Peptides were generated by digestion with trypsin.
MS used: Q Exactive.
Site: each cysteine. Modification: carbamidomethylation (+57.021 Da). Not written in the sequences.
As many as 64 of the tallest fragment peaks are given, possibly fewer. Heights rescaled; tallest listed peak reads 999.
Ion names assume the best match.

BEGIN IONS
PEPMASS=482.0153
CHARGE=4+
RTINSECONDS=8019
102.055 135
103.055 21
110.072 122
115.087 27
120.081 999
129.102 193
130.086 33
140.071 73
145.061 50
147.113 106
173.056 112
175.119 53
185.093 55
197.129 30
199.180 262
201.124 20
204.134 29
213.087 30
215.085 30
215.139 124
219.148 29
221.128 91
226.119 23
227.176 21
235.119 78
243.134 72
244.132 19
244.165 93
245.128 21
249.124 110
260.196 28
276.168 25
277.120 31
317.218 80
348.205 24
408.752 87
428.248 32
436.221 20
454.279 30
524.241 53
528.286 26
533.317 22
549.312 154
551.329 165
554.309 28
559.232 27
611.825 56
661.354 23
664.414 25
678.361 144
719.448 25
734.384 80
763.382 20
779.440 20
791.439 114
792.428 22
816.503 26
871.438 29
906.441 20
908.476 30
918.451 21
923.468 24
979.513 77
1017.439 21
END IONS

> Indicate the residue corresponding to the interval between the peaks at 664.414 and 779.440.
The peaks are 115.026 apart, matching aspartate (D) with residue mass 115.027.

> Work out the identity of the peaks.
147.113: y1 +K | 204.134: y2 +G | 317.218: y3 +I | 454.279: y4 +H | 551.329: y5 +P | 276.168: y5++ | 664.414: y6 +L | 779.440: y7 +D | 908.476: y8 +E | 979.513: y9 +A | 554.309: y10++ +K | 611.825: y11++ +D | 661.354: y12++ +V | 227.176: b2 +LI | 129.102: y1-H2O | 130.086: y1-NH3 | 199.180: a2 | 215.139: int(IE-CO) | 221.128: int(TF-CO) | 235.119: int(PH) | 243.134: int(IE) | 249.124: int(TF) | 348.205: int(LPH) | 102.055: immonium E | 110.072: immonium H | 120.081: immonium F

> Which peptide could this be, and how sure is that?
LIETFVDKAEDLPHIGK, 99%

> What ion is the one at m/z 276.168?
m/z 276.168 is y5++: the last 5 residues (PHIGK), charge 2+.